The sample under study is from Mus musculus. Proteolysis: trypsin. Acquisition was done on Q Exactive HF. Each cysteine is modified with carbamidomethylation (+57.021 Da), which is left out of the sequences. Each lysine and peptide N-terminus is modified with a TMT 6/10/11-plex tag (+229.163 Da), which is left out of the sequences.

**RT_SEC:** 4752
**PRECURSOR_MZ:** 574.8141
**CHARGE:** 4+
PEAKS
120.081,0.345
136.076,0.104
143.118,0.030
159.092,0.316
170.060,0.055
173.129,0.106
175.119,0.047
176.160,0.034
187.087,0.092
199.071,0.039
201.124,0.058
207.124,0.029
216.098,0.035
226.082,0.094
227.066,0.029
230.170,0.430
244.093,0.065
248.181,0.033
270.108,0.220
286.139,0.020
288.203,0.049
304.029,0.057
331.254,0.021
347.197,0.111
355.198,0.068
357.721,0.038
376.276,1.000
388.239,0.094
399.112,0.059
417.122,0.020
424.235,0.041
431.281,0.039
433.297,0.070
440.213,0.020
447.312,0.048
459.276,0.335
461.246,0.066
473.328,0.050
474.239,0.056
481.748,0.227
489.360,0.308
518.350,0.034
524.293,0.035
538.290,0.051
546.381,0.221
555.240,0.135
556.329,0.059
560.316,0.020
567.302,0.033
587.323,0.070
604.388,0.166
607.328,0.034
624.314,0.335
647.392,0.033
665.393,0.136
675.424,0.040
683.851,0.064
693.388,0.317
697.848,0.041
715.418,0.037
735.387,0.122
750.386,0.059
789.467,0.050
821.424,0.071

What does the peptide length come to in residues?
18 residues in total.

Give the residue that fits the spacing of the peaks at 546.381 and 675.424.
A residue mass of 129.043, that of glutamate (E), matches the observed gap of 129.043.

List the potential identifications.
1) SAAPHPGDIGDFINEGLK (confidence 0.99)

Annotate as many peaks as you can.
imm(F): 120.081
NE-CO internal: 216.098
NE-H2O internal: 226.082
whole tag: 230.170
NE internal: 244.093
PGD internal: 270.108
GDI internal: 286.139
b5++: 347.197
y1: 376.276
b2: 388.239
b7++: 424.235
a3: 431.281
PGDIG internal: 440.213
b3: 459.276
b8++: 481.748
y2: 489.360
b9++: 538.290
y3: 546.381
PGDIGD internal: 555.240
b4: 556.329
b11++: 624.314
a5: 665.393
y4: 675.424
b5: 693.388
b12++: 697.848
y5: 789.467

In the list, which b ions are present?
b2, b3, b4, b5, b7, b8, b9, b11 and b12.

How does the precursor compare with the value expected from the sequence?
Error +0.3 ppm vs. calculated m/z 574.8139.

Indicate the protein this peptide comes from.
Cadherin-2 (Cdh2, P15116), residues 824 to 841.

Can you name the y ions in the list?
y1, y2, y3, y4 and y5.